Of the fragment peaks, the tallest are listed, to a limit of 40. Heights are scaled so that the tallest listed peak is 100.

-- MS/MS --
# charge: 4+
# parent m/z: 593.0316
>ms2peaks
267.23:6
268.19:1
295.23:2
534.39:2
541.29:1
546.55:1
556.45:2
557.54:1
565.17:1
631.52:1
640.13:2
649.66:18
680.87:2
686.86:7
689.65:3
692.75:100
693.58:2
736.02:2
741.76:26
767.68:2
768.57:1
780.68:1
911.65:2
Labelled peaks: 689.65 [y12^2] | 649.66 [y17^3] | 692.75 [y18^3 +E] | 295.23 [b2 +FF] | 267.23 [a2] | 741.76 [b19^3 or y19^3]
Putative peptide: FFEARPEDVNPPKED(+57.02)YGSSK, probability 0.10; FFEARPEDVNPPK(+57.02)EDYGSSK, probability 0.10; FFEARPEDVNPPKE(+57.02)DYGSSK, probability 0.10

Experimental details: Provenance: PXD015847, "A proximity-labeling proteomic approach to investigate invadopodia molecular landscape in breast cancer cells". The analysed material came from Homo sapiens. Experimental condition: strain: MDA-MB-231; material: cells; extract: avidin pulldown of biotinylated proteins. Protein digestion was performed with trypsin. The experiment used LTQ Orbitrap Velos as its mass spectrometer. Fragment m/z values are accurate only to about 0.5.